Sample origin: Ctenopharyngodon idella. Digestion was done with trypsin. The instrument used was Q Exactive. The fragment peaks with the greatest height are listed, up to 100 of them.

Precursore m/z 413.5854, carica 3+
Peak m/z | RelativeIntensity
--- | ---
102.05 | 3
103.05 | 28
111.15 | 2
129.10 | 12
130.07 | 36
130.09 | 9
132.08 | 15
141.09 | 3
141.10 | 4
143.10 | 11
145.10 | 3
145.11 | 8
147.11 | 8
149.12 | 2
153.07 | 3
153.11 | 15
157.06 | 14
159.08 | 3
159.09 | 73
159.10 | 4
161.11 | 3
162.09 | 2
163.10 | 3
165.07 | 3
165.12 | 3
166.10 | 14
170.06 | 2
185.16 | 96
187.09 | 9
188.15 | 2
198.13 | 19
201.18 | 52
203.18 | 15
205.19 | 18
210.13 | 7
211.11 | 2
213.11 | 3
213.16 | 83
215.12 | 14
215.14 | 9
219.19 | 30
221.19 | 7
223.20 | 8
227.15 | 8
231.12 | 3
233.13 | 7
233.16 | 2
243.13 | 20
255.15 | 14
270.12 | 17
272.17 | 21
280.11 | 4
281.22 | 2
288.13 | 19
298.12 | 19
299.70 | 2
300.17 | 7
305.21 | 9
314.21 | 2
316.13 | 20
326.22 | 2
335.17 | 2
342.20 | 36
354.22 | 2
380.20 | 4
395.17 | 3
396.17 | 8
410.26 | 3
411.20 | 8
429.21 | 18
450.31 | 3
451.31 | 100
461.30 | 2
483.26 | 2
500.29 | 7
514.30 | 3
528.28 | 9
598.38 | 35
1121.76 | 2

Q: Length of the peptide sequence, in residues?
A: Length: 7 residues.

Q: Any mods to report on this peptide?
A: Yes. On the peptide: an iTRAQ 8-plex tag on K7.

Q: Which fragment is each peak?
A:
451.31 y_1 +K(itraq8)
598.38 y_2 +F
299.70 y_2²⁺
213.16 b_2 +VL
342.20 b_3 +E
528.28 b_4 +W
185.16 a_2
314.21 a_3
500.29 a_4
215.14 internal LE-CO
243.13 internal LE
272.17 internal WI-CO
288.13 internal EW-CO
298.12 internal EW-H2O
300.17 internal WI
316.13 internal EW
411.20 internal LEW-H2O
429.21 internal LEW
102.05 immonium E
159.09 immonium W
305.21 intact tag

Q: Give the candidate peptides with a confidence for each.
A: VLEWIFK(itraq8) (highly likely)

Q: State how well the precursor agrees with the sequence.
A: m/z calculated: 413.5865. Resulting error: -2.7 ppm.

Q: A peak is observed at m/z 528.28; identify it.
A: m/z 528.28 is due to b_4, that is, the first 4 residues (VLEW), charge 1+.

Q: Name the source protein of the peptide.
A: phosphoenolpyruvate carboxykinase (GTP) (A0A499PP01), residues 546 to 552.

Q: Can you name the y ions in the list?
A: y1 and y2.